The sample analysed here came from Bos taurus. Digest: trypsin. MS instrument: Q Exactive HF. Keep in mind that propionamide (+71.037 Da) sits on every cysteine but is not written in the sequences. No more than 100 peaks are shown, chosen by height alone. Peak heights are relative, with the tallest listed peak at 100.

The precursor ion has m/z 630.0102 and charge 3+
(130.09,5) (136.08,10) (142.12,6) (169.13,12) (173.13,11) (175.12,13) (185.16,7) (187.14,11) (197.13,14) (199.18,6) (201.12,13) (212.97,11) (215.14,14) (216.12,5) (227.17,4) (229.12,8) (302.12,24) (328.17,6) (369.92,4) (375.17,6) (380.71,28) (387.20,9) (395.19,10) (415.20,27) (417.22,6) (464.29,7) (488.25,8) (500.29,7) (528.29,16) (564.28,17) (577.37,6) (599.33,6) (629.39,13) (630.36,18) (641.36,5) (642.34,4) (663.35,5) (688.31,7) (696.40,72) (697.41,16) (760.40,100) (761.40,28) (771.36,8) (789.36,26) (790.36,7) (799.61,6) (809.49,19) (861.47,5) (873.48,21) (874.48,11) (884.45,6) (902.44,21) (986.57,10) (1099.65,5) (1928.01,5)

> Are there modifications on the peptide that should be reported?
Yes. Modification entry: oxidation on M8 and oxidation on M15.

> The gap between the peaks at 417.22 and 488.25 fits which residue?
The interval measures 71.03 and matches alanine (A), residue mass 71.04.

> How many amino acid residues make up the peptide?
17 residues long.

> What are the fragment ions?
760.40	y(6)
696.40	y(6)-CH4SO
380.71	y(6)^2
761.40	y(6) isotope
415.20	int(PGM(ox)I)
789.36	b(8)
302.12	int(PGM(ox))
902.44	b(9)
873.48	y(7)
564.28	y(4)
528.29	int(PGM(ox)IL)
697.41	y(6)-CH4SO isotope
215.14	b(2)
197.13	b(2)-H2O
175.12	y(1)
187.14	a(2)
874.48	y(7) isotope
986.57	y(8)
488.25	b(5)
771.36	b(8)-H2O
790.36	b(8) isotope
199.18	int(IL-CO)
328.17	b(3)-H2O
375.17	int(TMAA)
417.22	b(4)
663.35	y(5)
1099.65	y(9)
227.17	int(IL)
642.34	b(7)

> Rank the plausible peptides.
1. ITMAAPGM(ox)ILLPVLM(ox)ER [99%]